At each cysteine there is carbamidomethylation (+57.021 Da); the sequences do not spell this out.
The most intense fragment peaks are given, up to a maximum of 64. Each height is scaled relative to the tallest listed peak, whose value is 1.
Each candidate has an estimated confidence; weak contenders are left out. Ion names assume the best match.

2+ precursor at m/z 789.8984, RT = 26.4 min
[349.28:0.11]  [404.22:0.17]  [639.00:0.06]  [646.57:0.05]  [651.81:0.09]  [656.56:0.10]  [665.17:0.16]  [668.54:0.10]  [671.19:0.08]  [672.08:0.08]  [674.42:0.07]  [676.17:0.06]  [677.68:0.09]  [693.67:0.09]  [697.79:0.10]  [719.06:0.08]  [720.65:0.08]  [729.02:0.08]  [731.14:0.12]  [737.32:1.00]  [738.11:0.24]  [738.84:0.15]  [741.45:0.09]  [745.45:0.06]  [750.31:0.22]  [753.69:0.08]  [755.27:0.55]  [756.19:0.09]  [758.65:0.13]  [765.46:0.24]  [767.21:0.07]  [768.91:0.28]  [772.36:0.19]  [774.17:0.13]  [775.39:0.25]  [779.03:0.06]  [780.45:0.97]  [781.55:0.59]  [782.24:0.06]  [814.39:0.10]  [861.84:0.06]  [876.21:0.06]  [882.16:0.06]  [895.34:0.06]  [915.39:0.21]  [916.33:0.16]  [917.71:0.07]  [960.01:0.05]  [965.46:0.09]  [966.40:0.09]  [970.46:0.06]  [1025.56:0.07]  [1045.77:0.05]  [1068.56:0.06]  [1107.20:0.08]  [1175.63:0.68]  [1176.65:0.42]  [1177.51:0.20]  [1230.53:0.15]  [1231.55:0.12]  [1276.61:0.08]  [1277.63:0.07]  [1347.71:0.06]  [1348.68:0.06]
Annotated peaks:
| m/z | ion |
|---|---|
| 349.28 | y3 |
| 765.46 | y7 |
| 965.46 | y9 |
| 1175.63 | y11 |
| 1276.61 | y12 |
| 639.00 | y12 2+ |
| 1347.71 | y13 |
| 674.42 | y13 2+ |
| 404.22 | b4 |
| 814.39 | b8 |
| 1230.53 | b12 |
| 745.45 | y14-H2O 2+ |
| 780.45 | precursor-H2O 2+ |
| 1176.65 | y11 13C |
| 1231.55 | b12 13C |
| 1277.63 | y12 13C |
| 1348.68 | y13 13C |
Best hit: ACATPIAEGM[Oxidation]VITTK (probable)
Modifications: oxidation on M10; Formula: C66H115N17O23S2; Calculated monoisotopic mass: 1577.7793 Da; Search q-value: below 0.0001; Precursor neutral mass: 1577.782 Da

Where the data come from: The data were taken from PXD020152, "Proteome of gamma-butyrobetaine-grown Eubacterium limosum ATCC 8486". Sampled organism(s): Eubacterium limosum. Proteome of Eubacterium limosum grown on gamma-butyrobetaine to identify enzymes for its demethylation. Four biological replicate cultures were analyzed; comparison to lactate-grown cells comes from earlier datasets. Experimental condition: strain: ATCC 8486; genome: CP019962.1; material: cells; treatment: gamma-butyrobetaine as growth substrate; dose: 50 mM; medium: defined anaerobic low salt medium. Proteins were cut into peptides with trypsin. Instrument of acquisition: Orbitrap Fusion. The fragment scans are low resolution (about ±0.5 m/z).